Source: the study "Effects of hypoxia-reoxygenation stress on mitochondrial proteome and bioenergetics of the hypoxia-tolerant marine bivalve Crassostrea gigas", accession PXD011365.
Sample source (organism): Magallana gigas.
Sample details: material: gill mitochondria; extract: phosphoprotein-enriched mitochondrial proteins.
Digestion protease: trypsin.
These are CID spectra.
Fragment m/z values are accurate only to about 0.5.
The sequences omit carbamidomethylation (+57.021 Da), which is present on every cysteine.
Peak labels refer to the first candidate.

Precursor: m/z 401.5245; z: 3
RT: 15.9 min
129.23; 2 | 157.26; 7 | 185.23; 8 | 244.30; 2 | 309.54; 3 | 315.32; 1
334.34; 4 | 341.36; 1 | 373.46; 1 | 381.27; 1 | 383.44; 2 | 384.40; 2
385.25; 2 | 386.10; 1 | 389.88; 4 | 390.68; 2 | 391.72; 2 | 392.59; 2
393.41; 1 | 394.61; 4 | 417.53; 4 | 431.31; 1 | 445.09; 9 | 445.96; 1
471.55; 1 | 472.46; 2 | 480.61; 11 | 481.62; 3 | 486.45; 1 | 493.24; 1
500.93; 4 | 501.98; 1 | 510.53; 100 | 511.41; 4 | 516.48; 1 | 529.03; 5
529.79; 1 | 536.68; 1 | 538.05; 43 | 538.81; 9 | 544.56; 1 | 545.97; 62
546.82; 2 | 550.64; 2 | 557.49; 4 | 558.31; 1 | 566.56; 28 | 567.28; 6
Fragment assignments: y7++ (445.09); y8++ (480.61); y9++ (538.05); y10++ (566.56); y4-H2O (567.28)
Candidate: AGDATTTICHR
Posterior probability: 99%
Competing matches: none
Calculated mass: 1201.5510 Da
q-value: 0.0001
Protein: methenyltetrahydrofolate cyclohydrolase (A0A8W8IQG9)
Taxon: Magallana gigas
Neutral mass: 1201.552 Da
Residues the ladder does not order: T5-R11